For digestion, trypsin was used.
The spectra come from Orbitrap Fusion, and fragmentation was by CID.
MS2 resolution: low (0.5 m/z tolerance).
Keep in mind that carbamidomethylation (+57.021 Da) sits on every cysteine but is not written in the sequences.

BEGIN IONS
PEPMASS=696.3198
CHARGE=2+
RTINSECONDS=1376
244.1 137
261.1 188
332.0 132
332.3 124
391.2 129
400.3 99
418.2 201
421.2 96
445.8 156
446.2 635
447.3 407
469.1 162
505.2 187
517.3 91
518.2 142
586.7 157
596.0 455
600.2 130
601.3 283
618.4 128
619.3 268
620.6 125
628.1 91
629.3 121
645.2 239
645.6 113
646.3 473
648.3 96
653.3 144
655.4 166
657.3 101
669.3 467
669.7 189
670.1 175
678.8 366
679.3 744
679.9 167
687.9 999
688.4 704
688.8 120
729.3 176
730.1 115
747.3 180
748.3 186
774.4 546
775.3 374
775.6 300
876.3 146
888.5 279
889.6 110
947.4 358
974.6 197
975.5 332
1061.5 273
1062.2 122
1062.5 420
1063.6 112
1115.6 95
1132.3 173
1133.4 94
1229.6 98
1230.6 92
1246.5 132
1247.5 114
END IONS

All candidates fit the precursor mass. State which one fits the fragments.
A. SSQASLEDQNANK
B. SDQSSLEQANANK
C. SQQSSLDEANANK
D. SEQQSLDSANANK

Candidate B: SDQSSLEQANANK.

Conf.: confident, 99%
What each peak is: 244.1 is y2-NH3; 261.1 is y2; 418.2 is b4; 446.2 is y4; 505.2 is b5; 517.3 is y5; 600.2 is b6-H2O; 601.3 is b6-NH3; 618.4 is b6; 645.2 is y6; 729.3 is b7-H2O; 747.3 is b7; 774.4 is y7; 974.6 is y9; 1061.5 is y10